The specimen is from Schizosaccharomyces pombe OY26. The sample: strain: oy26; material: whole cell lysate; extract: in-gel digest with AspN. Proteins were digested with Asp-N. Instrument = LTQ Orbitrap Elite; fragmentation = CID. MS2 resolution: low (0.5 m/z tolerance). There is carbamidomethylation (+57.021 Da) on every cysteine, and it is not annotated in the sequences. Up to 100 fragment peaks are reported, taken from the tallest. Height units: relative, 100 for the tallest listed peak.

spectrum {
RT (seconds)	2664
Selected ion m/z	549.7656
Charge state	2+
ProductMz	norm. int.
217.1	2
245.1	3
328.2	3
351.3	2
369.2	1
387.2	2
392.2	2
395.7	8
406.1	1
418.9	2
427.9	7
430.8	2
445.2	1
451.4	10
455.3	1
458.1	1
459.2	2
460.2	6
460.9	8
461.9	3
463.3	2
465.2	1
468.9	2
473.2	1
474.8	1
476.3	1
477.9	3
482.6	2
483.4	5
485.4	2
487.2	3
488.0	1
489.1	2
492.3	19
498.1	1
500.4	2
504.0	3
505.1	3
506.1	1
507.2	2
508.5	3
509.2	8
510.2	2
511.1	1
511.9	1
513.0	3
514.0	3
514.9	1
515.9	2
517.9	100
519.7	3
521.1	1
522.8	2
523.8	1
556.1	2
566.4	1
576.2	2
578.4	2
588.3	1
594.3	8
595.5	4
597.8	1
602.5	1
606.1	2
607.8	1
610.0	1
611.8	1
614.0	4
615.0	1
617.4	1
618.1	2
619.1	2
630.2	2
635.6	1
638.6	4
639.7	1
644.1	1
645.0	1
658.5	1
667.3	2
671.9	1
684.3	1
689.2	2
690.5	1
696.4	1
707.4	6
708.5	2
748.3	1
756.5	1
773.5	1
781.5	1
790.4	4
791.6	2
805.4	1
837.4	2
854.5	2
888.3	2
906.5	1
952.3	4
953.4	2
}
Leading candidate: DEM[Oxidation]LSRGFK
Posterior probability: 99%
Modifications: oxidation on M3 | Chemical formula: C46H75N13O16S | Theoretical neutral mass: 1097.5175 Da | Mass error: -0.8 ppm | Intensity explained: 16% | Bonds covered: 6 of 8 | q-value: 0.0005 | Neutral mass: 1097.517 Da | Order taken from the database: R6-F8
Ion assignments: b2 = 245.1; b3 = 392.2; y7^2 = 427.9; b4-18 = 487.2; y8^2 = 492.3; y4 = 507.2; y5 = 594.3; y6 = 707.4; y6 iso1 = 708.5; b8 = 952.3; b8 iso1 = 953.4